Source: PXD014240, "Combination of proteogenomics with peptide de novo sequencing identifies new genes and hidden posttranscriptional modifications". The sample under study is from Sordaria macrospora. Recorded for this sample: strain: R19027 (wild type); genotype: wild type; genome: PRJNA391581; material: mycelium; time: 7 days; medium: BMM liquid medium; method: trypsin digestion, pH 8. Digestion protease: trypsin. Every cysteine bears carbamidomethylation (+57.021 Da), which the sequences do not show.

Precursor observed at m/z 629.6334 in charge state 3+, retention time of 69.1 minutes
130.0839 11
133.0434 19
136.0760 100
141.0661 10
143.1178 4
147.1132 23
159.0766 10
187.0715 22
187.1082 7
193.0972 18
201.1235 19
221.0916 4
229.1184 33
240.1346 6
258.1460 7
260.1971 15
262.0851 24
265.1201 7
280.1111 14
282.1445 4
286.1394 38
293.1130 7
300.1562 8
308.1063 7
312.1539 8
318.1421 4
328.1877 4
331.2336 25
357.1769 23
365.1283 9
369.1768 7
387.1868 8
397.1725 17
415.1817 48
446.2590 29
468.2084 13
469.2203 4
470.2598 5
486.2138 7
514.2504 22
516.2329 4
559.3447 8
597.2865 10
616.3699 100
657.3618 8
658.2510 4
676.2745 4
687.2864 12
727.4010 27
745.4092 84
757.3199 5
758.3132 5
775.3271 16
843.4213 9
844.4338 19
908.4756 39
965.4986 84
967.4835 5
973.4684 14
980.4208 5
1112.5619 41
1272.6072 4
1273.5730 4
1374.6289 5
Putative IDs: {"ADVEVTCFGYEGIDAIK": 0.99}
Mods: only the fixed ones
Monoisotopic mass: 1885.8768 Da
Precursor mass error: +0.8 ppm
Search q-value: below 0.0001
From protein: Eukaryotic translation initiation factor 2 subunit alpha (SMACR_00938, A0A8S8ZPQ3)
Organism: Sordaria macrospora
Fragment ions: y1 = 147.1132, y2 = 260.1971, y3 = 331.2336, y4 = 446.2590, y5 = 559.3447, y6 = 616.3699, y7 = 745.4092, y8 = 908.4756, y9 = 965.4986, y10 = 1112.5619, b2 = 187.0715, b3 = 286.1394, b4 = 415.1817, b5 = 514.2504, b7 = 775.3271, y1-NH3 = 130.0839, y7-H2O = 727.4010, b4-H2O = 397.1725, b6-H2O = 597.2865, b7-H2O = 757.3199, a2 = 159.0766, a3 = 258.1460, a4 = 387.1868, internal-GY-CO = 193.0972, internal-VT = 201.1235, internal-GY = 221.0916, internal-VE = 229.1184, internal-TC = 262.0851, internal-YE-CO = 265.1201, internal-CF-CO = 280.1111, internal-EGI-H2O = 282.1445, internal-YE = 293.1130, internal-EGI = 300.1562, internal-CF = 308.1063, internal-VEV = 328.1877, internal-GIDA = 357.1769, internal-CFG = 365.1283, imm. C(cam) = 133.0434, imm. Y = 136.0760